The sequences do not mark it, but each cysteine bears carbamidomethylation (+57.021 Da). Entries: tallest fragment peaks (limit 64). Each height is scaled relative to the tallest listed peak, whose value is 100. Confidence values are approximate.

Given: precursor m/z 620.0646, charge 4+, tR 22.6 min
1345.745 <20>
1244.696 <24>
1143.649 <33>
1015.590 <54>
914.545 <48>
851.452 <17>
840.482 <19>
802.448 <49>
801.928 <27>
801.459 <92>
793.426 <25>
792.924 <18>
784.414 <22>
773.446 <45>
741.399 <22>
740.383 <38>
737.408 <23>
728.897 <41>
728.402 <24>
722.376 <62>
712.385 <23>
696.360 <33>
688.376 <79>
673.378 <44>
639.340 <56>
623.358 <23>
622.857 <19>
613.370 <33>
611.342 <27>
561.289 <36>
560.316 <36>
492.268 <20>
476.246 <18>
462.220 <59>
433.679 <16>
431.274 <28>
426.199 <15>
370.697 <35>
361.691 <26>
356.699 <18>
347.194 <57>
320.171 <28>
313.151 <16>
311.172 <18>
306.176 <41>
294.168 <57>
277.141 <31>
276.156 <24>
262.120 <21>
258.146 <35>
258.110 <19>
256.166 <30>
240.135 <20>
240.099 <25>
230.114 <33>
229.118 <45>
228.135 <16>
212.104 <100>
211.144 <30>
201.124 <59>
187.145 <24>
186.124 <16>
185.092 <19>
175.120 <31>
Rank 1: HRPTFTPNVDMGDHVVIVN[+0.9840]AEK, high
Mods: deamidation on N19
Explained intensity: 33%
Bond coverage: 10 of 21
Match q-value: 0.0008
Protein match: Large ribosomal subunit protein uL13 (rplM, A0A0K2GC42)
Position in protein: 40-61
Species: Nitrospira moscoviensis
Precursor neutral mass: 2476.229 Da
Identified fragments: 276.156 [y2] | 347.194 [y3] | 462.220 [y4] | 561.289 [y5] | 773.446 [y7] | 294.168 [b2] | 492.268 [b4] | 639.340 [b5] | 320.171 [b5^2] | 740.383 [b6] | 370.697 [b6^2] | 476.246 [b8^2] | 258.146 [y2-H2O] | 277.141 [b2-NH3] | 311.172 [b5-H2O^2] | 722.376 [b6-H2O] | 361.691 [b6-H2O^2] | 611.342 [a5] | 313.151 [int TPN] | 426.199 [int PNVD]

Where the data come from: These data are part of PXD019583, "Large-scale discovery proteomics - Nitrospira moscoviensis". Species of origin: Nitrospira moscoviensis. The sample: strain: M-1; genome: NZ_CP011801.1; material: cells; medium: NOB mineral salts medium with nitrite; setting: membrane bioreactor, steady state; extract: membrane protein fraction (DDM solubilised). Digestion was done with trypsin. What were the spectra measured on? Q Exactive.